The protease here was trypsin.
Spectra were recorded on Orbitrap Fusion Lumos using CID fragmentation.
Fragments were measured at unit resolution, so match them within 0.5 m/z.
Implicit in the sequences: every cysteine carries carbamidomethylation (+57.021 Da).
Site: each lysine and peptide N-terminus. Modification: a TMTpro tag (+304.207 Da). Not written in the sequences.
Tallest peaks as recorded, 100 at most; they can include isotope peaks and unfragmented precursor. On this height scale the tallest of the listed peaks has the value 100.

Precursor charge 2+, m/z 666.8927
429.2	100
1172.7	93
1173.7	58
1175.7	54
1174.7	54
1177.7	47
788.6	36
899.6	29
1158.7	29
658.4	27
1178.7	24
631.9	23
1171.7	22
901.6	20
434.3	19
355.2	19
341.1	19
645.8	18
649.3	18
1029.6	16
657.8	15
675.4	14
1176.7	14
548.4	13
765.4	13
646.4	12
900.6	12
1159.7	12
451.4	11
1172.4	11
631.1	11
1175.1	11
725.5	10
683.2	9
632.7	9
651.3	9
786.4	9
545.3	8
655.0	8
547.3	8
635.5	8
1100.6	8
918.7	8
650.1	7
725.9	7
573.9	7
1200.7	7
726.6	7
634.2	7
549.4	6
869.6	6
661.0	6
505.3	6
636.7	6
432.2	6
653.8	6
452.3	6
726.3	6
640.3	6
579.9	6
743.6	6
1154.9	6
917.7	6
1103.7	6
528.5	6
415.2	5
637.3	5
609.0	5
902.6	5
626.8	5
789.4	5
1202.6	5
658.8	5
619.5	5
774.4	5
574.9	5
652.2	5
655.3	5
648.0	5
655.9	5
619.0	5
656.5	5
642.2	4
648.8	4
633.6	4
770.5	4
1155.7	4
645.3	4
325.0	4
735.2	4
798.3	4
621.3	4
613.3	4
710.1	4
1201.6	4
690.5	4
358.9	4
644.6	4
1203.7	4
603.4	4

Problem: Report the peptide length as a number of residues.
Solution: 8 residues.

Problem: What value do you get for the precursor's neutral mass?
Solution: Multiplying (m/z − 1.00728) by 2 gives a neutral mass of 1331.771 Da.

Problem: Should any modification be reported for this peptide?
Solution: None to report.

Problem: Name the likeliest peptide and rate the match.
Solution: ELQLLQER
Confidence: confident
Competing matches: none found

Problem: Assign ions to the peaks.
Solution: y3 432.2, y4 545.3, y6 786.4, y7 899.6, b1 434.3, b2 547.3, b3 675.4, b4 788.6, b5 901.6, b6 1029.6, b7 1158.7, y3-NH3 415.2, y5-H2O 640.3, b4-H2O 770.5, b3-NH3 or y5 658.4, precursor-H2O^2 657.8, b4 isotope 789.4, y7 isotope 900.6, b5 isotope 902.6, b7 isotope 1159.7

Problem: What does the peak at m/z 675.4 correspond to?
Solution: The ion at m/z 675.4 is b3, corresponding to the first 3 residues (ELQ), charge 1+.